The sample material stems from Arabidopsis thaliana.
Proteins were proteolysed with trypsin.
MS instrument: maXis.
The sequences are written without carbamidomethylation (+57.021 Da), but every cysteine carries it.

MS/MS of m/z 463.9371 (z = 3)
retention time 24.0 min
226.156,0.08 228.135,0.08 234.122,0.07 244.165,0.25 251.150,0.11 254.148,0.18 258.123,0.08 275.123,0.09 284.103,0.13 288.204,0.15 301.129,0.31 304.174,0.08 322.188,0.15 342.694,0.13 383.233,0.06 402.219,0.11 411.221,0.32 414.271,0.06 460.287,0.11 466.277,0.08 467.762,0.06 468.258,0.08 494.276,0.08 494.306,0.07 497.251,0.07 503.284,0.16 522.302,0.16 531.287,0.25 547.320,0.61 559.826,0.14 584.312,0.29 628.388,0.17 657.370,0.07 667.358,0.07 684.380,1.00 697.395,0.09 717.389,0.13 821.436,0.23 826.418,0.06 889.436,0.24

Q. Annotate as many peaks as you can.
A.
288.204  y2+ +LR
460.287  y4+ +AT
547.320  y5+ +S
684.380  y6+ +H
342.694  y6++
821.436  y7+ +H
411.221  y7++
467.762  y8++ +L
503.284  y9++ +A
559.826  y10++ +L
667.358  y6-NH3+
402.219  y7-H2O++
494.276  y9-H2O++
254.148  b3-H2O+
244.165  a3+
251.150  int(LH)
275.123  int(HH)
322.188  int(ALH)

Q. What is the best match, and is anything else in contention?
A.
1. GTLLALHHSATLR 99%